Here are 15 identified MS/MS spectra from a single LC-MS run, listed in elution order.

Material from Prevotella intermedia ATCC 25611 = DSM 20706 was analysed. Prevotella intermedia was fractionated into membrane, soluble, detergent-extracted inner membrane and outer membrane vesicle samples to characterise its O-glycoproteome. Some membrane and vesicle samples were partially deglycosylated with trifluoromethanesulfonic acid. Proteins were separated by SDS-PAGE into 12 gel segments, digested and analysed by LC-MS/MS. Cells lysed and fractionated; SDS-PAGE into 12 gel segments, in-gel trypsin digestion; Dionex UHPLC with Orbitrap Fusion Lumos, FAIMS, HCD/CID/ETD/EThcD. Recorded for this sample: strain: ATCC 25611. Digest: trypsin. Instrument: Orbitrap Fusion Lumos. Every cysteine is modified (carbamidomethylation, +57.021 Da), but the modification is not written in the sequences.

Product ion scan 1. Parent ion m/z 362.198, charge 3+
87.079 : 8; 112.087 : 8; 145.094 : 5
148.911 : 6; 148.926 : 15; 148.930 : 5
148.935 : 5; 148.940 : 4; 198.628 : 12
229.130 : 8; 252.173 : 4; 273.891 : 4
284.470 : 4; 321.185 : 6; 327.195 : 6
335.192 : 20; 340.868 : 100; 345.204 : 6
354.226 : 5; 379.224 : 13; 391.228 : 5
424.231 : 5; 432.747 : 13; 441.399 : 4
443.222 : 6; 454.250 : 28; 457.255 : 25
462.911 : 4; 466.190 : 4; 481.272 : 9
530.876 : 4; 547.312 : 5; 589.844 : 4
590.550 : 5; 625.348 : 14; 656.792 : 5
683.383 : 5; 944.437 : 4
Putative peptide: RM[Oxidation]RPAPQGR [0.90]
Molecular formula: C43H77N19O12S
Intensity explained: 42%
Order not shown by the fragments: R1-M2, P4-A5, P6-R9
Assignments: 112.087 imm R-NH3, 229.130 y4^2, 340.868 prec-CH4SO^3, 391.228 y7^2, 443.222 b3-NH3, 457.255 y4, 625.348 y6

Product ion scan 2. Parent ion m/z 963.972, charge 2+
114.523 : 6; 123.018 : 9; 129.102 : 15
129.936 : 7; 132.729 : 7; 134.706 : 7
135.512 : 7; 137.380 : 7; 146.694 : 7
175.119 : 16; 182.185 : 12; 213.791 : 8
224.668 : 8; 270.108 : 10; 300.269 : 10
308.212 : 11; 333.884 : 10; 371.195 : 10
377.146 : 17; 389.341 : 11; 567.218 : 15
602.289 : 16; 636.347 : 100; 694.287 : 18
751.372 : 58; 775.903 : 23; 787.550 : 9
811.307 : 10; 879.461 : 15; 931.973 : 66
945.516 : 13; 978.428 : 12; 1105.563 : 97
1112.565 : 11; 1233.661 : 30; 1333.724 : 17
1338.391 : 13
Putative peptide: FNDM[Oxidation]AVKPEKDGKFER [0.90]
Molecular formula: C84H131N23O27S
Intensity explained: 61%
Order not shown by the fragments: F1-D3, M4-V6, P8-E9, G12-E15
Assignments: 175.119 y1, 377.146 b3, 636.347 y5, 694.287 b6, 751.372 y6, 775.903 y13^2, 879.461 y7, 931.973 prec-CH4SO^2, 1105.563 y9, 1233.661 y10

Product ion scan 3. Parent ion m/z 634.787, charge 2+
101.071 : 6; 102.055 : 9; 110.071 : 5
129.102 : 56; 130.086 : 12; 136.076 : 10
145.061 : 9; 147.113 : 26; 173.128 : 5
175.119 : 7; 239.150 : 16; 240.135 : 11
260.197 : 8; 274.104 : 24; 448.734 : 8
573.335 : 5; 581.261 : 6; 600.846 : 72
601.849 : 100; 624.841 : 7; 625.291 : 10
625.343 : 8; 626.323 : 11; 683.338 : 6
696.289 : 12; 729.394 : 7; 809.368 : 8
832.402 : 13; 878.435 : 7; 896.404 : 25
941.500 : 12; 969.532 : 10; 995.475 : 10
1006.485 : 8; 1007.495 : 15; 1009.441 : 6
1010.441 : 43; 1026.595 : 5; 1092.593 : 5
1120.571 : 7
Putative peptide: SGEVSIDGM[Oxidation]ETK [0.99]
Molecular formula: C50H85N13O23S
Intensity explained: 33%
Order not shown by the fragments: S1-G2, G8-T11
Assignments: 102.055 imm E, 129.102 y1-H2O, 130.086 y1-NH3, 145.061 b2, 147.113 y1, 274.104 b3, 581.261 y5, 696.289 y6, 809.368 y7, 832.402 y8-CH4SO, 896.404 y8, 995.475 y9

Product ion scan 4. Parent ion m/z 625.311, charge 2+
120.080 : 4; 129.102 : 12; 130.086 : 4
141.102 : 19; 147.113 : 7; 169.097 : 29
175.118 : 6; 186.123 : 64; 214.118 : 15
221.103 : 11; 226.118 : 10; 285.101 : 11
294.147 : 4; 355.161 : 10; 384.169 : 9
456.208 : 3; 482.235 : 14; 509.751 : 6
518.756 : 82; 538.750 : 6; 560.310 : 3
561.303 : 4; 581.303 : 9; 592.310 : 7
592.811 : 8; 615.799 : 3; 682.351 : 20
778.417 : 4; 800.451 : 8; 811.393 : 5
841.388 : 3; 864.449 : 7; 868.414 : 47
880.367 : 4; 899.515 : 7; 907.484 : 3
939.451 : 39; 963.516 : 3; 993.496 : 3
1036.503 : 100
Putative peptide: NVPAGETVGYSR [0.99]
Molecular formula: C53H84N16O19
Intensity explained: 79%
Order not shown by the fragments: N1-V2, G9-S11
Assignments: 141.102 int PA-CO, 169.097 int PA, 175.118 y1, 186.123 a2, 214.118 b2, 226.118 int PAG, 294.147 b3-NH3, 355.161 int PAGE, 456.208 int PAGET, 482.235 y4, 509.751 y10-H2O^2, 518.756 y10^2, 581.303 y5, 682.351 y6, 811.393 y7, 868.414 y8, 939.451 y9, 1036.503 y10
Probably mixed in: M[Oxidation]HVSIEQLM[Oxidation]K [z=2] - 147.113 y1, 285.101 b2, 384.169 b3, 841.388 b7, 864.449 y7, 963.516 y8

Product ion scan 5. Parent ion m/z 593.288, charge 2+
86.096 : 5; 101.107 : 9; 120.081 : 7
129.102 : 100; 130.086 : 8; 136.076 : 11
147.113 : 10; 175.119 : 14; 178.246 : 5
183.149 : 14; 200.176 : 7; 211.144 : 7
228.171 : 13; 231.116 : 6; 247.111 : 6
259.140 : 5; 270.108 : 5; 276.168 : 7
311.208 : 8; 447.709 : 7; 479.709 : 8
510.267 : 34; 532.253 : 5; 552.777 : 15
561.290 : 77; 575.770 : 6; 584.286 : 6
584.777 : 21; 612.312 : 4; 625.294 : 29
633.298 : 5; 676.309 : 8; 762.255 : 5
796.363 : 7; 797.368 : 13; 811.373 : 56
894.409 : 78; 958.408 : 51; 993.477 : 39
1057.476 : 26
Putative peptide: KVM[Oxidation]WDAYTR [0.99]
Molecular formula: C53H80N14O15S
Intensity explained: 71%
Order not shown by the fragments: A6-Y7
Assignments: 101.107 a1, 136.076 imm Y, 175.119 y1, 200.176 a2, 211.144 b2-NH3, 228.171 b2, 247.111 int VM[Oxidation], 259.140 y2-NH3, 276.168 y2, 311.208 b3-CH4SO, 447.709 y7-CH4SO^2, 479.709 y7^2, 510.267 y4, 561.290 b4, 584.286 prec-H2O^2, 584.777 prec-NH3^2, 612.312 b5-CH4SO, 625.294 y5, 676.309 b5, 811.373 y6, 894.409 y7-CH4SO, 958.408 y7, 993.477 y8-CH4SO, 1057.476 y8

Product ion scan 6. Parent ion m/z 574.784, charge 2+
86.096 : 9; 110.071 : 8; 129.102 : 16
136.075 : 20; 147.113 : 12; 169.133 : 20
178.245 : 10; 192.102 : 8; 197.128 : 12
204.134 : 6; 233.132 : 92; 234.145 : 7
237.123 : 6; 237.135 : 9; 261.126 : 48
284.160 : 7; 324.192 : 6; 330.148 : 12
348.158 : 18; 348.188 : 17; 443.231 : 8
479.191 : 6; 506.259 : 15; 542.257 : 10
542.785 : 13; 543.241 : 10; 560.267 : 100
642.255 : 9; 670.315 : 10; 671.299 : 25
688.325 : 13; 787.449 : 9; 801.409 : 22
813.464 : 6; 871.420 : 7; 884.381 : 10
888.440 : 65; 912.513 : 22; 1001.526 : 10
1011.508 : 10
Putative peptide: M[Oxidation]LSLQPDNSK [0.99]
Molecular formula: C47H81N13O18S
Intensity explained: 75%
Order not shown by the fragments: P6-D7
Assignments: 86.096 imm L/I, 129.102 y1-H2O, 147.113 y1, 197.128 b2-CH4SO, 233.132 a2, 234.145 y2, 261.126 b2, 284.160 b3-CH4SO, 330.148 b3-H2O, 348.158 b3, 348.188 y3, 443.231 b4-H2O, 542.257 y5-H2O, 542.785 prec-CH4SO^2, 543.241 y5-NH3, 560.267 y5, 670.315 y6-H2O, 671.299 y6-NH3, 688.325 y6, 801.409 y7, 871.420 y8-NH3, 888.440 y8, 1001.526 y9

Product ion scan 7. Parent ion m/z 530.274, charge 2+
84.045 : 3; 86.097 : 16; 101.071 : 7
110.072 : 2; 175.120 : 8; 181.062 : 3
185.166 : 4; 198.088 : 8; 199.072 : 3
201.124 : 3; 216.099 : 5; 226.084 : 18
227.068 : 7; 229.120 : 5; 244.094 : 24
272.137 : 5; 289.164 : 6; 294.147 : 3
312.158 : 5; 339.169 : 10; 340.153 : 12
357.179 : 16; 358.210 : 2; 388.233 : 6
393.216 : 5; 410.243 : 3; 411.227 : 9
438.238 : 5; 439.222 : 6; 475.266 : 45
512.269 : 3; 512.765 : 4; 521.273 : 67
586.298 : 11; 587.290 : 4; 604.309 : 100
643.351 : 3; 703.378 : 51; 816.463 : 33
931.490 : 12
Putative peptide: QDLVESVNR [0.99]
Molecular formula: C43H74N14O17
Intensity explained: 89%
Order not shown by the fragments: none
Assignments: 84.045 imm E-H2O, 86.097 imm L/I, 101.071 a1, 175.120 y1, 201.124 int DL-CO, 216.099 a2, 226.084 b2-H2O, 227.068 b2-NH3, 229.120 int DL, 244.094 b2, 272.137 y2-NH3, 289.164 y2, 294.147 y5-NH3^2, 339.169 b3-H2O, 340.153 b3-NH3, 357.179 b3, 388.233 y3, 438.238 b4-H2O, 439.222 b4-NH3, 475.266 y4, 521.273 prec-H2O^2, 586.298 y5-H2O, 604.309 y5, 703.378 y6, 816.463 y7, 931.490 y8

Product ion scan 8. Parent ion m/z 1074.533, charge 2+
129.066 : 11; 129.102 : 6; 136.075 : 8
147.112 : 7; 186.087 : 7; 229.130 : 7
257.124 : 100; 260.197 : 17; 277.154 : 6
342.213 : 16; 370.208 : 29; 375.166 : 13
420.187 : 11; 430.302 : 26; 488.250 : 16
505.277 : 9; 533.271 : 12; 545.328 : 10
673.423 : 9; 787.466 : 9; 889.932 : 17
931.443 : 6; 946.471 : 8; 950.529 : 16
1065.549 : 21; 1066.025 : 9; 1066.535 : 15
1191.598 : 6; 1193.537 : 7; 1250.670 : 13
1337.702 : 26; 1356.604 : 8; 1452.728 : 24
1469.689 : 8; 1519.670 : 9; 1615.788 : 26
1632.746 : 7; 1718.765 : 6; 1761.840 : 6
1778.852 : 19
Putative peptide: AGQIYYDSGKDYNKDGILK [0.99]
Molecular formula: C96H146N24O32
Intensity explained: 84%
Order not shown by the fragments: A1-G2, G9-K10, G16-I17
Assignments: 129.066 b2, 129.102 y1-H2O, 136.075 imm Y, 147.112 y1, 186.087 int GQ, 229.130 a3, 257.124 b3, 260.197 y2, 277.154 int IY, 342.213 a4, 370.208 b4, 430.302 y4, 505.277 a5, 533.271 b5, 545.328 y5, 673.423 y6, 787.466 y7, 889.932 y15^2, 946.471 y16^2, 950.529 y8, 1065.549 y9, 1066.025 prec-NH3^2, 1066.535 prec-NH3^2 iso1, 1250.670 y11, 1337.702 y12, 1452.728 y13, 1615.788 y14, 1718.765 b15, 1761.840 y15-NH3, 1778.852 y15

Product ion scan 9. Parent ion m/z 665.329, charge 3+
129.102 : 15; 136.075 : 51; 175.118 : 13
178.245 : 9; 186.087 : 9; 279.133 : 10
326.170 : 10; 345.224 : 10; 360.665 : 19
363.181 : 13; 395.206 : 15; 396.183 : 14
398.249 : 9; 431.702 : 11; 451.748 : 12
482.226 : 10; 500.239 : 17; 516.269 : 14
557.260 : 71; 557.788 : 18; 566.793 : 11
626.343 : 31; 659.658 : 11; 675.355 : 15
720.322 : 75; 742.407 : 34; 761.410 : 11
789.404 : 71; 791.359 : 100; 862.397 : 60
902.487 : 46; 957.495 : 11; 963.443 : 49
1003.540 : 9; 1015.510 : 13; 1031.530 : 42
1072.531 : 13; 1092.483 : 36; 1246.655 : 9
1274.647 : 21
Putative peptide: LRQPMYLETAAYGHMGR [0.99]
Molecular formula: C87H136N26O24S2
Intensity explained: 86%
Order not shown by the fragments: L1-Q3, P4-M5, M15-G16
Assignments: 136.075 imm Y, 175.118 y1, 279.133 y5^2, 360.665 y6^2, 363.181 y3, 395.206 b6^2, 396.183 y7^2, 398.249 b3, 431.702 y8^2, 451.748 b7^2, 482.226 y9^2, 500.239 y4, 516.269 b8^2, 557.260 y5, 557.788 b9-H2O^2, 566.793 b9^2, 626.343 b5, 659.658 prec-NH3^3, 720.322 y6, 761.410 a6, 789.404 b6, 791.359 y7, 862.397 y8, 902.487 b7, 963.443 y9, 1003.540 a8, 1031.530 b8, 1092.483 y10, 1246.655 a11, 1274.647 b11

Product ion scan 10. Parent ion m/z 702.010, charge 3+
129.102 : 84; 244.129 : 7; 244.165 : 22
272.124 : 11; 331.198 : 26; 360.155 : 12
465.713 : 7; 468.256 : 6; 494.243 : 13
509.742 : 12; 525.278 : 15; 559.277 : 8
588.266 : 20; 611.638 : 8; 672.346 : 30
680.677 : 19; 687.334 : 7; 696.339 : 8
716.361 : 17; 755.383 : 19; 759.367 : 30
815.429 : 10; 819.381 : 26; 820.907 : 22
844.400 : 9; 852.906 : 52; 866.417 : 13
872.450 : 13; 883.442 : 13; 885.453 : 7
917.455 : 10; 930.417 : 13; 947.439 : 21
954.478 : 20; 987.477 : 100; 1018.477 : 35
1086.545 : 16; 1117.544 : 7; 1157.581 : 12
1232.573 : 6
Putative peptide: DGVKPFDLDVAQM[Oxidation]FGHSPK [0.99]
Molecular formula: C94H142N24O29S
Intensity explained: 93%
Order not shown by the fragments: D1-V3, P5-D7, P18-K19
Assignments: 129.102 y1-H2O, 244.129 a3, 244.165 y2, 272.124 b3, 331.198 y3, 360.155 int PFD, 465.713 y8-NH3^2, 468.256 y4, 494.243 b9^2, 509.742 y9^2, 525.278 y5, 559.277 y10^2, 588.266 int PFDLD, 611.638 y16^3, 672.346 y6, 680.677 prec-CH4SO^3, 687.334 int PFDLDV, 696.339 prec-NH3^3, 755.383 y7-CH4SO, 759.367 b7, 819.381 y7, 820.907 y15-CH4SO^2, 844.400 y15-NH3^2, 852.906 y15^2, 872.450 b8, 883.442 y8-CH4SO, 930.417 y8-NH3, 947.439 y8, 954.478 y9-CH4SO, 987.477 b9, 1018.477 y9, 1086.545 b10, 1117.544 y10, 1157.581 b11, 1232.573 y11

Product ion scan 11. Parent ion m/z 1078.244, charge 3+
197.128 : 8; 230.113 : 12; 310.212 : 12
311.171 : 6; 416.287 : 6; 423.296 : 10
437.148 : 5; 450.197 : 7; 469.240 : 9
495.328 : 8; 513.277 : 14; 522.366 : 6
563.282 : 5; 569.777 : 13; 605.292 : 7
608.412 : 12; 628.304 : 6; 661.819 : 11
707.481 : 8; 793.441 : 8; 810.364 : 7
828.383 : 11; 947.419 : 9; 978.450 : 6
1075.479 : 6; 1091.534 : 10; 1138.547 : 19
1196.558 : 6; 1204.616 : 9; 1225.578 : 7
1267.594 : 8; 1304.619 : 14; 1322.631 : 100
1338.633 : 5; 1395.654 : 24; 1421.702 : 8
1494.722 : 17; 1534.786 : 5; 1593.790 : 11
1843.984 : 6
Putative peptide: AGASSISEFQLIGKPVILVPSPNVAEDHQTK [0.90]
Molecular formula: C144H234N38O46
Intensity explained: 63%
Order not shown by the fragments: A1-Q10, G13-K14, P15-I17, P22-V24, A25-E26, H28-K31
Assignments: 197.128 int PV, 310.212 int PVI, 311.171 int PNV, 423.296 int PVIL, 469.240 b6-H2O, 513.277 y4, 522.366 int PVILV, 569.777 y10^2, 628.304 y5, 661.819 y12^2, 828.383 y7, 978.450 b10, 1091.534 b11, 1138.547 y10, 1204.616 b12, 1225.578 y11, 1304.619 y12-H2O, 1322.631 y12, 1421.702 y13, 1534.786 y14, 1843.984 y17
Probably mixed in: TQYGIVVGAACQDYVDGVIK [z=2] - 230.113 b2, 416.287 y4, 450.197 b4, 563.282 b5, 793.441 y7, 1196.558 y10, 1267.594 y11, 1338.633 y12, 1395.654 y13, 1494.722 y14, 1593.790 y15

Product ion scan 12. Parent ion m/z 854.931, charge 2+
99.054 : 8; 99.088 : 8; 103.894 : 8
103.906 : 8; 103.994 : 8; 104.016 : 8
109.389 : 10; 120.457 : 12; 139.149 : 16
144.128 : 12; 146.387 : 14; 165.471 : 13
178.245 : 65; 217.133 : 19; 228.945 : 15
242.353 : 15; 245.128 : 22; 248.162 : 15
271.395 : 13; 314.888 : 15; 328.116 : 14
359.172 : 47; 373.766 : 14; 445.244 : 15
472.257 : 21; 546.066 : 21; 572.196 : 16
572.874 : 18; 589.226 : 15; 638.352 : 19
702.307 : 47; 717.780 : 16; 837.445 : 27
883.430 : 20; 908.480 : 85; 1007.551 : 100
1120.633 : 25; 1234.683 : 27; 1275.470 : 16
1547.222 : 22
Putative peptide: DDPFNIVAAQNYITK [0.99]
Molecular formula: C77H117N19O25
Intensity explained: 56%
Order not shown by the fragments: D1-P3, A9-Q10, N11-I13, T14-K15
Assignments: 217.133 int PF-CO, 245.128 int PF, 248.162 y2, 328.116 b3, 359.172 int PFN, 472.257 int PFNI, 572.196 b5-NH3, 589.226 b5, 638.352 y5, 702.307 b6, 837.445 y7, 908.480 y8, 1007.551 y9, 1120.633 y10, 1234.683 y11

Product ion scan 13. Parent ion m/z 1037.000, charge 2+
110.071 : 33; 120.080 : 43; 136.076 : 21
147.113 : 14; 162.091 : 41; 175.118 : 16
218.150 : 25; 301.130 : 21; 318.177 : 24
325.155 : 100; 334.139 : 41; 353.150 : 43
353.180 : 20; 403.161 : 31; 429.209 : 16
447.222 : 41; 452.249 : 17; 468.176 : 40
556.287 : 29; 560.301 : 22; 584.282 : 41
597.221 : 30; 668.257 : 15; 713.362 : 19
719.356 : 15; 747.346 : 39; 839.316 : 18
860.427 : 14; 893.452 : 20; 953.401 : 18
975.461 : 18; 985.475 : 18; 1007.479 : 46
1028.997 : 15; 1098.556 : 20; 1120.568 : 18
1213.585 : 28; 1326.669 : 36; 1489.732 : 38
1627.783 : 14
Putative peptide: DAFLHYLDLGSQFNSFAK [0.90]
Molecular formula: C97H137N23O28
Intensity explained: 51%
Order not shown by the fragments: D1-F3, G10-Q12, F13-N14, S15-F16
Assignments: 110.071 imm H, 120.080 imm F, 136.076 imm Y, 147.113 y1, 218.150 y2, 301.130 int HY, 334.139 b3, 429.209 b4-H2O, 447.222 b4, 452.249 y4, 556.287 a5, 584.282 b5, 713.362 y6, 747.346 b6, 860.427 b7, 975.461 b8, 985.475 y9, 1098.556 y10, 1213.585 y11, 1326.669 y12, 1489.732 y13

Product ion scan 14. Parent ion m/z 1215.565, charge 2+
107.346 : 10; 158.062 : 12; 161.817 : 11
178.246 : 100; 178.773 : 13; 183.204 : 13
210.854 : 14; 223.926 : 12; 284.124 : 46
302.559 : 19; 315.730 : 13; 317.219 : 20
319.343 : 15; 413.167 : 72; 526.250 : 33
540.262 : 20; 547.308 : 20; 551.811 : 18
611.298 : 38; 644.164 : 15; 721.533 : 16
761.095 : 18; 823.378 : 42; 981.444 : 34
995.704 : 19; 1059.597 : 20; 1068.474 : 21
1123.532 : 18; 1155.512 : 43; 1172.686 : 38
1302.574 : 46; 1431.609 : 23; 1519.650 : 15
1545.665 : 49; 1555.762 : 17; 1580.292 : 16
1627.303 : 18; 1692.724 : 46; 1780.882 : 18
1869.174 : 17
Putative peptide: IVPADEIFNEFSSGTPDAMAYR [0.90]
Molecular formula: C108H160N26O36S
Intensity explained: 49%
Order not shown by the fragments: I1-I7, G14-T15, P16-D17, M19-R22
Assignments: 284.124 int PAD, 413.167 int PADE, 526.250 int PADEI, 540.262 y4, 611.298 y5, 823.378 y7, 981.444 y9, 1068.474 y10, 1155.512 y11, 1302.574 y12, 1431.609 y13, 1545.665 y14, 1692.724 y15

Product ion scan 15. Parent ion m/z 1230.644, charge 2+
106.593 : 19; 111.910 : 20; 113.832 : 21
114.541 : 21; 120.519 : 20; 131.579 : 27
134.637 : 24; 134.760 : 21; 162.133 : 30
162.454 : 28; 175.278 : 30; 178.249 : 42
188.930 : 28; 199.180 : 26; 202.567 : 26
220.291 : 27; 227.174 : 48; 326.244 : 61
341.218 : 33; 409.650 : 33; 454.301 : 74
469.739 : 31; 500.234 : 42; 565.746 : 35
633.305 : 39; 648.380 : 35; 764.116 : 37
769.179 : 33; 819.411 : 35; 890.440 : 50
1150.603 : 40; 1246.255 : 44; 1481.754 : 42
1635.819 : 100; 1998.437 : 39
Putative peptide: IIIAGLEDPGPAYFIASEEEVVK [0.90]
Molecular formula: C114H178N24O36
Intensity explained: 30%
Order not shown by the fragments: I3-D8, P9-G10, P11-Y13, F14-I15, S17-K23
Assignments: 199.180 a2, 227.174 b2, 633.305 int PGPAYF, 819.411 y7, 890.440 y8, 1150.603 y10, 1481.754 y13, 1635.819 y15